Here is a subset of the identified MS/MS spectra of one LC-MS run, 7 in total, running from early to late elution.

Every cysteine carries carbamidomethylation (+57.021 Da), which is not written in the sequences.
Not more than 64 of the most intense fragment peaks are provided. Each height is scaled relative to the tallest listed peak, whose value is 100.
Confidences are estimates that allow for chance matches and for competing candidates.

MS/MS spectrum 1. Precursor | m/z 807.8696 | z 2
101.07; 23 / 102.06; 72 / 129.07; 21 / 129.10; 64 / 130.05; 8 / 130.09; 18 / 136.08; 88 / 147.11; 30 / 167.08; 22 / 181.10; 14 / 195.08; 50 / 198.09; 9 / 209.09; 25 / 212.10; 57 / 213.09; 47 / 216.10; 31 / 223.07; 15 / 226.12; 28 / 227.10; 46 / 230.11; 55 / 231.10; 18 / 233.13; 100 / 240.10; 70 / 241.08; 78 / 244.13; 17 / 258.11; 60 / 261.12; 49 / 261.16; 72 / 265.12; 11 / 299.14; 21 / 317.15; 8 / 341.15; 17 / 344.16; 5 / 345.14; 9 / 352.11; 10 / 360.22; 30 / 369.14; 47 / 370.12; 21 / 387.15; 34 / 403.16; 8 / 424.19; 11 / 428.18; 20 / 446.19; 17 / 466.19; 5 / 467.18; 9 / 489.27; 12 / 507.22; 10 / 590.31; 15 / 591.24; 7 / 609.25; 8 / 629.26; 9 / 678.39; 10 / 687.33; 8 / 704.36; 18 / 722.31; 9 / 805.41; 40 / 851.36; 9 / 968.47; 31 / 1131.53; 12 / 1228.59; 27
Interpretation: QEEPYYTNTEVNK [very strong]
Matched intensity: 81%
Explained peaks: internal PY-CO (233.13), imm. Y (136.08), b2-NH3 (241.08), imm. E (102.06), y2 (261.16), b2-H2O (240.10), y1-H2O (129.10), b2 (258.11), a2 (230.11), internal PY (261.12), b3-H2O (369.14), internal TE-H2O (213.09), internal EP (227.10), y7 (805.41), b3 (387.15), internal TN (216.10), y8 (968.47), y1 (147.11), y3 (360.22), y10 (1228.59), internal EP-H2O (209.09), a1 (101.07), internal TNT-H2O (299.14), b3-NH3 (370.12), y1-NH3 (130.09), y6 (704.36), internal TE (231.10), internal TNTE (446.19), y2-NH3 (244.13), y5 (590.31), y4 (489.27), y9 (1131.53), internal PYY (424.19), internal YT (265.12), b4-NH3 (467.18), internal NTE (345.14), internal TN-H2O (198.09), b5-H2O (629.26), y6-NH3 (687.33), internal TNT (317.15), b4-H2O (466.19)

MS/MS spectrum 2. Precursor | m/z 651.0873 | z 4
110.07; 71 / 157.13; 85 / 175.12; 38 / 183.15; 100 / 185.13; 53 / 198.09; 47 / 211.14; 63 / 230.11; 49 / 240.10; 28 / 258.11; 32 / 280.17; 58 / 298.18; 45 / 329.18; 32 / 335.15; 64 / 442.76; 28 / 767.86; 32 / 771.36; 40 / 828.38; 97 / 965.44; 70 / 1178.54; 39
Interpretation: IASGLPLSVTQEQVNVHGHAVECR [strong]
Matched intensity: 93%
Explained peaks: internal LP-CO (183.15), y7 (828.38), a2 (157.13), imm. H (110.07), y8 (965.44), y2 (335.15), internal LP (211.14), internal PLS-H2O (280.17), b2 (185.13), internal TQ (230.11), internal PLS (298.18), y6 (771.36), y10 (1178.54), y1 (175.12), b4 (329.18), internal QE (258.11), y13²⁺ (767.86), internal QE-H2O (240.10)

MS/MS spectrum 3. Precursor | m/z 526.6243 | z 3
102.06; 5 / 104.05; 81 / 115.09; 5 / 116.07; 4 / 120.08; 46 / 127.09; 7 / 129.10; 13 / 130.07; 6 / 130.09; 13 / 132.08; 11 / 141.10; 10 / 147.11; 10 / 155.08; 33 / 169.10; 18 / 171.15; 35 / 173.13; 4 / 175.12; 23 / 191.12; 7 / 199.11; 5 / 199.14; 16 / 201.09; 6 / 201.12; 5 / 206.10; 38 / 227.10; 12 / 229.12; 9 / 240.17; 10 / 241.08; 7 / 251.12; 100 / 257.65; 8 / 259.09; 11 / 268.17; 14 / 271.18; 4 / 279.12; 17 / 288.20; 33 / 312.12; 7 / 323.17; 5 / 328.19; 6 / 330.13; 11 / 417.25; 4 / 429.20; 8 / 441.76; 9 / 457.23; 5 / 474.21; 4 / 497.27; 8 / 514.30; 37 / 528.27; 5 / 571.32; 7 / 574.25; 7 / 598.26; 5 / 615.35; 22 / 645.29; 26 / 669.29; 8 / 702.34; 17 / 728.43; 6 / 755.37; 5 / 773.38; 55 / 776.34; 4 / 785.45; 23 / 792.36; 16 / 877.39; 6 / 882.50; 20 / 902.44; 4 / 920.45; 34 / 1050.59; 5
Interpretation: VVEEAPAPGITPEIR [very strong]
Matched intensity: 32%
Explained peaks: y4 (514.30), a2 (171.15), y2 (288.20), y1 (175.12), y7 (785.45), y5 (615.35), y8 (882.50), b2 (199.14), internal PGI (268.17), internal EEA (330.13), y8²⁺ (441.76), internal VEEA (429.20), y4-NH3 (497.27), y4²⁺ (257.65), internal EEA-H2O (312.12), y6 (728.43), b3 (328.19), b5 (528.27), internal PAPG (323.17), imm. E (102.06), y10 (1050.59), b4 (457.23), y2-NH3 (271.18), y3 (417.25)

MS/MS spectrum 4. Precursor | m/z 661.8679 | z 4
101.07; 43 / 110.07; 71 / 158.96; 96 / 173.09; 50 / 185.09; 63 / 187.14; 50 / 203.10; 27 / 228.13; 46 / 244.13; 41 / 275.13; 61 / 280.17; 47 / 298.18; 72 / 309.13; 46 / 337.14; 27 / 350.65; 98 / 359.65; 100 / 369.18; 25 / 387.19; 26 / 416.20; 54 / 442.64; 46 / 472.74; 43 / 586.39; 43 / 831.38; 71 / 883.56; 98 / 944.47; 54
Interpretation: HHNNNTLITTTTIQATPTVINLVK [strong]
Matched intensity: 78%
Explained peaks: b6²⁺ (359.65), b6-H2O²⁺ (350.65), y8 (883.56), internal PTV (298.18), b7 (831.38), imm. H (110.07), internal TT-H2O (185.09), b2 (275.13), b7²⁺ (416.20), b8 (944.47), internal AT (173.09), internal PTV-H2O (280.17), internal IN (228.13), b5²⁺ (309.13), imm. Q (101.07), y5 (586.39), b8²⁺ (472.74), internal TT (203.10)

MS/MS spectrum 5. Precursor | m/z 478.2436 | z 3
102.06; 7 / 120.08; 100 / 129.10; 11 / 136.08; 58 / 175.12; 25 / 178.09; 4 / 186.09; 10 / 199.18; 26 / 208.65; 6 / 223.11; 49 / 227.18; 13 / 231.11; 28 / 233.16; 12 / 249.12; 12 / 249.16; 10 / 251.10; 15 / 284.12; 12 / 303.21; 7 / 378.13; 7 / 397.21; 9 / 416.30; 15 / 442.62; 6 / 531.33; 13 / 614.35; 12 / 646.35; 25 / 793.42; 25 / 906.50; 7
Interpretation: EFSYIFDDIKR [very strong]
Matched intensity: 73%
Explained peaks: imm. F (120.08), imm. Y (136.08), internal SY-CO (223.11), y1 (175.12), y5 (646.35), y6 (793.42), internal SY (251.10), y3 (416.30), y4 (531.33), a2 (249.12), y6²⁺ (397.21), a1 (102.06), y7 (906.50), internal FDD (378.13), y2 (303.21), y3²⁺ (208.65)

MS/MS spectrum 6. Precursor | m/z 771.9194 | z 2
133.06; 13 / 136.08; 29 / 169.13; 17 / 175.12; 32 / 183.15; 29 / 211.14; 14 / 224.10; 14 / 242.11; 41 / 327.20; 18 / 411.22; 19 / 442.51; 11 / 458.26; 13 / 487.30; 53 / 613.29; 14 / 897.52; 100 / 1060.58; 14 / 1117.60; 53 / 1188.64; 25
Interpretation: SGPLAGYPVVDIQAR [very strong]
Matched intensity: 83%
Explained peaks: y8 (897.52), y10 (1117.60), y4 (487.30), b3 (242.11), y1 (175.12), imm. Y (136.08), internal PL-CO (183.15), y11 (1188.64), internal PVVD (411.22), b3-H2O (224.10), y9 (1060.58), internal PL (211.14)

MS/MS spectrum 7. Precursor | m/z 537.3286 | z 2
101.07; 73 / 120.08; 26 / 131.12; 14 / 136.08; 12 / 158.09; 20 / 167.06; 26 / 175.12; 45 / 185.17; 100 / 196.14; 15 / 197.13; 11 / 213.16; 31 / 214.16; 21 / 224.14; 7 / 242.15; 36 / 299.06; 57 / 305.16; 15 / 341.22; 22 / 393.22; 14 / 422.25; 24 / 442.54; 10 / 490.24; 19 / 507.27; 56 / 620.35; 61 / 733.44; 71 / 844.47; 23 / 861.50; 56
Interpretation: VLQLINAFR [very strong]
Matched intensity: 80%
Explained peaks: a2 (185.17), imm. Q (101.07), y6 (733.44), y5 (620.35), y7 (861.50), y4 (507.27), y1 (175.12), internal LQ (242.15), b2 (213.16), imm. F (120.08), y7-NH3 (844.47), b3 (341.22), internal LQ-CO (214.16), y1-NH3 (158.09), y4-NH3 (490.24), y2-NH3 (305.16), y3 (393.22)

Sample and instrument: The peptides result from digestion with trypsin. MS used: Q Exactive.